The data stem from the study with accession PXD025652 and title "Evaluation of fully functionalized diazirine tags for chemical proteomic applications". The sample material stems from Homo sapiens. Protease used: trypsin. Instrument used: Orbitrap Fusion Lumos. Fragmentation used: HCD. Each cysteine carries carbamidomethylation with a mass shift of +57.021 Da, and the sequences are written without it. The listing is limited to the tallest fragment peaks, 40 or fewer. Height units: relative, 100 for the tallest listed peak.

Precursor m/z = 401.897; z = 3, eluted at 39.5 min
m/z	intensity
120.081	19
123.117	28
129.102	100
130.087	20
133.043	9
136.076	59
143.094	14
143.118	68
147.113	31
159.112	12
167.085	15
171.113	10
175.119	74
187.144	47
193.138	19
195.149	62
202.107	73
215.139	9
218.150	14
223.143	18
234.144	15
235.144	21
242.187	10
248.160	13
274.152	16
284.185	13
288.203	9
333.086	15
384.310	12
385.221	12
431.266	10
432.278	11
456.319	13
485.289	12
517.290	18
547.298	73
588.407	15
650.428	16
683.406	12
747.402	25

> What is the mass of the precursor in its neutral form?
Using (m/z − 1.00728) × 3, the mass is 1202.669 Da.

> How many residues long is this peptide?
11 residues long.

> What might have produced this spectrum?
1. GLGDCLVKITK, probability 99%

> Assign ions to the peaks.
129.102 [y1-18] | 130.087 [y1-17] | 133.043 [imm(C(cam))] | 143.118 [a2] | 147.113 [y1] | 171.113 [b2] | 248.160 [y2] | 431.266 [y7^2+] | 517.290 [y9^2+] | 588.407 [y5]